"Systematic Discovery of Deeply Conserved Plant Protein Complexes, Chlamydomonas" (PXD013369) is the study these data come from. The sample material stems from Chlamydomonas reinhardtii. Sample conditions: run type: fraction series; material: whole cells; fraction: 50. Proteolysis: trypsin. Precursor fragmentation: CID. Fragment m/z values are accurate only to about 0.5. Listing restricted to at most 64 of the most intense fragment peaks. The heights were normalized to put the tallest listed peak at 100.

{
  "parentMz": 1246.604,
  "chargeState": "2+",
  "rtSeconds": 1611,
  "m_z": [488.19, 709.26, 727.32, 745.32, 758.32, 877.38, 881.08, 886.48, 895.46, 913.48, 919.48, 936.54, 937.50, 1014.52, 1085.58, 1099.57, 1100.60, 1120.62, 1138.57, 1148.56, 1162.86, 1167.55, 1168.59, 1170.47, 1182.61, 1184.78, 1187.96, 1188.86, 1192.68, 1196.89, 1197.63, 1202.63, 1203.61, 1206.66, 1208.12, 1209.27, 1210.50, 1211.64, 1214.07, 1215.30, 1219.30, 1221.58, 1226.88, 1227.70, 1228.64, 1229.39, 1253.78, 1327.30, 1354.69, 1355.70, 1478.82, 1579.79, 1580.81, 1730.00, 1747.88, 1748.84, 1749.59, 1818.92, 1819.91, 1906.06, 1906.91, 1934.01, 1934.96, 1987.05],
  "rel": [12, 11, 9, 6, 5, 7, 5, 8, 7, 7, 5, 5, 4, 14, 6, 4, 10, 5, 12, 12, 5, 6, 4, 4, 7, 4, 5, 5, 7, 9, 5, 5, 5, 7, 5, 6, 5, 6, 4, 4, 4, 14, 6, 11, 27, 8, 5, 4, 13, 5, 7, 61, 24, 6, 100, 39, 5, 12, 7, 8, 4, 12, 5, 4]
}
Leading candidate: GGQAATTSAPAPGATPAAGAGAGAAAPEDK, 90%
Mods: none
Formula: C103H166N32O40
Bonds covered: 12 of 29
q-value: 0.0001
Protein: Thioredoxin domain-containing protein (CHLRE_04g232602v5, A0A2K3DV02)
Residues: 106-135
Species: Chlamydomonas reinhardtii
Observed mass: 2491.193 Da
Fragment assignments: y21 1747.88 | y19 1579.79 | y21 isotope 1748.84 | y19 isotope 1580.81 | y12 1014.52 | b15-H2O 1221.58 | y16 1354.69 | y22 1818.92 | b25 1934.01 | b14 1138.57 | y4 488.19 | b9-H2O 727.32 | y23 1906.06 | y10 886.48 | b11 913.48 | b18 1478.82 | b11-H2O 895.46 | y22 isotope 1819.91 | b9 745.32 | y21-H2O 1730.00 | a15 1211.64 | y13 1085.58 | y16 isotope 1355.70 | b25 isotope 1934.96 | y15 1253.78 | y8 758.32 | b14-H2O 1120.62 | b26-H2O 1987.05 | y23 isotope 1906.91